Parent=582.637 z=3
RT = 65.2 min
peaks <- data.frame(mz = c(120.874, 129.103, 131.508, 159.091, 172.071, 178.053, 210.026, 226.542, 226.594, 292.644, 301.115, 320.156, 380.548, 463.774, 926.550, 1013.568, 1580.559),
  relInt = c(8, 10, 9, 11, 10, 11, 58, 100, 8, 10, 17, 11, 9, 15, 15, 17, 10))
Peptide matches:
1. GNEVWFSPNLEVAKR - 0.90
Modified residues: none
Molecular formula: C79H120N22O23
Cleavages seen: 4 of 14
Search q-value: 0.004
Measured neutral mass: 1744.889 Da
Peptide ends: one end was not made by the enzyme
Order taken from the database: G1-N2, V4-F6, P8-R15
Explained peaks:
ion	m/z
Imm-W	159.09
b2	172.07
b3	301.12
y8(2+)	463.77
y8	926.55
y9	1013.57

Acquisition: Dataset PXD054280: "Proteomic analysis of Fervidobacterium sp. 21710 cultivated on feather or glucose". Conditions of this sample: organism: Fervidobacterium sp; strain: DSM 21710; genome: CP126500. Enzyme: trypsin. Instrument = Orbitrap Exploris 480.